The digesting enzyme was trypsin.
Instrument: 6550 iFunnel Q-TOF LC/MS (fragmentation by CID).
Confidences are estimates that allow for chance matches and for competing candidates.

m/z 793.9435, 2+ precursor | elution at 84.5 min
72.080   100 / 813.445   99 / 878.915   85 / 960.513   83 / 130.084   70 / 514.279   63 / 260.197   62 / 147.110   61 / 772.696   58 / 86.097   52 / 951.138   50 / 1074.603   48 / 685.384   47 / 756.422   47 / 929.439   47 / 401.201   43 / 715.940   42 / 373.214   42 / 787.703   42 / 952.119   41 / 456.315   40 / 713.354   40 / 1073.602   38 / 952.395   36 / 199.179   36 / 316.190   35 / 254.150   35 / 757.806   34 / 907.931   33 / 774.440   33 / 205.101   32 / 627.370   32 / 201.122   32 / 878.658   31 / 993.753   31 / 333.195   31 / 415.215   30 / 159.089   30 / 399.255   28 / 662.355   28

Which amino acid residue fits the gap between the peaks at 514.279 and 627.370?
Measured gap 113.091 versus residue mass 113.084: a match to leucine or isoleucine (L/I).

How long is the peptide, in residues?
The peptide has 15 residues.

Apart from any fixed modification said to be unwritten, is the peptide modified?
No, there is none to report.

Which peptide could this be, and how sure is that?
VTAELLFGADNPVIK
Estimated confidence: 99%

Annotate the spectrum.
260.197,y2
456.315,y4
685.384,y6
756.422,y7
813.445,y8
960.513,y9
1073.602,y10
201.122,b2
401.201,b4
514.279,b5
627.370,b6
774.440,b7
254.150,b3-H2O
415.215,int. TAEL
72.080,immonium V
86.097,immonium L/I
1074.603,y10 isotope

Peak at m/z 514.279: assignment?
m/z 514.279 is due to b5, that is, the first 5 residues (VTAEL), charge 1+.